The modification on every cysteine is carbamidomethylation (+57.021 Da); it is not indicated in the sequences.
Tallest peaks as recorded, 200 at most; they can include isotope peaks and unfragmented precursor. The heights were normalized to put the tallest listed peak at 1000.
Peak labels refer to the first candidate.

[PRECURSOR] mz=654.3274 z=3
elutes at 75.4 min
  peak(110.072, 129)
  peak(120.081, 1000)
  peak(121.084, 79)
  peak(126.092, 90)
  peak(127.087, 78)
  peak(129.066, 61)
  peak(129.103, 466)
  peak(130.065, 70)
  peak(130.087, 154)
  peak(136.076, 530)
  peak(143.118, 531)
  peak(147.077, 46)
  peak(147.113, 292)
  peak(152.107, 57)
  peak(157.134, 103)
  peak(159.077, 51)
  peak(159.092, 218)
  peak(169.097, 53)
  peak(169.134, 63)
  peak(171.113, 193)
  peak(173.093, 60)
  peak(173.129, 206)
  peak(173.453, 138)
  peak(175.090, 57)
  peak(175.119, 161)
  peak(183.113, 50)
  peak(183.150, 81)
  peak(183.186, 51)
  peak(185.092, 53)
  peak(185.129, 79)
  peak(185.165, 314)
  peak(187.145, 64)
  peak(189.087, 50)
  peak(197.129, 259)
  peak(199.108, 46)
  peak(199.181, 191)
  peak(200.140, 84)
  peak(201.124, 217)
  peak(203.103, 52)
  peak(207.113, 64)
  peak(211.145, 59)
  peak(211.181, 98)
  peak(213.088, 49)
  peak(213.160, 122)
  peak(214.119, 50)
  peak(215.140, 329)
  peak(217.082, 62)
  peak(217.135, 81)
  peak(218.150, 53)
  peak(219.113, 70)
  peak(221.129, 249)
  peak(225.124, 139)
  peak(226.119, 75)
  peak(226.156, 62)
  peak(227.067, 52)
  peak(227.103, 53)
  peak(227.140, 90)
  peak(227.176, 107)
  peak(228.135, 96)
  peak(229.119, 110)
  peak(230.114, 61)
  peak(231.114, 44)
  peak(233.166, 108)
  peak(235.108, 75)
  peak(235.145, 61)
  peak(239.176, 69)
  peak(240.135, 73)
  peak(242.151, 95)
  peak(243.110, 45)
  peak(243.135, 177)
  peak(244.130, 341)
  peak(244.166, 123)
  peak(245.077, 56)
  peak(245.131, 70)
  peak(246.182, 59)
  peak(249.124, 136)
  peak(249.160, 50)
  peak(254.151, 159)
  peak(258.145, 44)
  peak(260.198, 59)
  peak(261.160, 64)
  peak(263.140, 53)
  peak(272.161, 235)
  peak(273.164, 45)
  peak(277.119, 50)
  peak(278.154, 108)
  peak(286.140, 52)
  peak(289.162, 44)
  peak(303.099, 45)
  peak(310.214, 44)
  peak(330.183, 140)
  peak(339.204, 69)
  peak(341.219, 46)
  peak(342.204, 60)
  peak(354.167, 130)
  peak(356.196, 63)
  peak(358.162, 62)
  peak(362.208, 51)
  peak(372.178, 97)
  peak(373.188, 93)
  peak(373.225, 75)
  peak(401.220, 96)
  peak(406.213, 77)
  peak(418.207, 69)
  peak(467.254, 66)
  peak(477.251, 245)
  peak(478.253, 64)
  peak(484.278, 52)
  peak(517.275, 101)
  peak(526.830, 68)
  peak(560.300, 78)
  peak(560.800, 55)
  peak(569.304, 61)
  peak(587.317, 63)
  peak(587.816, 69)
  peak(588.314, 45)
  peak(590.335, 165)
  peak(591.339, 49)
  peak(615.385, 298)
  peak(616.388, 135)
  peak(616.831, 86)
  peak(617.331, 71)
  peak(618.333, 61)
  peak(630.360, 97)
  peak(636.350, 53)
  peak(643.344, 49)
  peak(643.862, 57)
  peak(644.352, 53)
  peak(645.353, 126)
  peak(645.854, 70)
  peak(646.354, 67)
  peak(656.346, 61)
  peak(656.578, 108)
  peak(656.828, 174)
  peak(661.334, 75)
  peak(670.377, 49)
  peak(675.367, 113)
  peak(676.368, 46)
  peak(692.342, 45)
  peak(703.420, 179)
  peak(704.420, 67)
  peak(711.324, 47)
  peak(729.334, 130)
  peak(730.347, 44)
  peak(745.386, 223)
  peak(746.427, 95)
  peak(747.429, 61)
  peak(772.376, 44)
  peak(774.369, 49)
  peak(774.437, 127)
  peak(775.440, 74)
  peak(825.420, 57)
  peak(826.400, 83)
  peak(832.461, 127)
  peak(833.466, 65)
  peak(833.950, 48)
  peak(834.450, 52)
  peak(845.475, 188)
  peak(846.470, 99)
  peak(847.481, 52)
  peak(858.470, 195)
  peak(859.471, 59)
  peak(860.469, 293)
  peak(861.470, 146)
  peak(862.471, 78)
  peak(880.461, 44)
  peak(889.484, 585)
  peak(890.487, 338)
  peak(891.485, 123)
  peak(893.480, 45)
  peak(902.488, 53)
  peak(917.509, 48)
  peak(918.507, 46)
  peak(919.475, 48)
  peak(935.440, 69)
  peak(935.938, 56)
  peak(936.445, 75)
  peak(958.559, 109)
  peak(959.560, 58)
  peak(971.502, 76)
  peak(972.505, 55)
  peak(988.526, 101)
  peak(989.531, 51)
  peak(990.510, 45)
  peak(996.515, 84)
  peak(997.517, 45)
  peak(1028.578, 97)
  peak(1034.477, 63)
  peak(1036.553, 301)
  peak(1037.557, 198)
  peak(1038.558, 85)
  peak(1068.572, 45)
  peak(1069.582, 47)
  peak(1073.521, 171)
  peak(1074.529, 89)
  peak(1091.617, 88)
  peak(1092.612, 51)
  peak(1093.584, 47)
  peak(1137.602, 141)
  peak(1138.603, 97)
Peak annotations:
y1+ +K 147.113
y2+ +V 246.182
y4++ +QL 244.166
y6+ +GA 615.385
y7+ +M 746.427
y8+ +N 860.469
y9+ +Q 988.526
y11++ +PF 616.831
b2+ +EI 243.135
b3+ +E 372.178
b6+ +LED 729.334
y1-H2O+ 129.103
y1-NH3+ 130.087
y9-NH3+ 971.502
y13-NH3++ 730.347
b2-H2O+ 225.124
b3-H2O+ 354.167
b4-H2O+ 467.254
b6-H2O+ 711.324
a2+ 215.140
int QLV 341.219
int LED 358.162
int PFQ 373.188
imm F 120.081
imm F M+1 121.084
y6+ M+1 616.388
y11++ M+1 617.331
y7+ M+1 747.429
y8+ M+1 861.470
y8+ M+2 862.471
y9-NH3+ M+1 972.505
y9+ M+1 989.531
Peptide: EIELEDPFQNMGAQLVK
Estimated probability: 99%
PTMs: none
Bond coverage: 10 of 16
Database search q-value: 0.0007

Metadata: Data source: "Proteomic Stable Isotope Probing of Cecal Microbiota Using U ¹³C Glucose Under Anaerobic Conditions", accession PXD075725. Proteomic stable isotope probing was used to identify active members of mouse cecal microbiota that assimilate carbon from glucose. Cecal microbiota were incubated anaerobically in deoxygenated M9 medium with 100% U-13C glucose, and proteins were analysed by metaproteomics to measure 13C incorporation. Sample conditions: organism: mouse cecal microbiota; treatment: 100% U-13C glucose labelling; medium: deoxygenated M9 medium with 0.3 g/L sodium thioglycolate; setting: anaerobic incubation. The sample was digested using trypsin. Acquired on Orbitrap Fusion Lumos with HCD.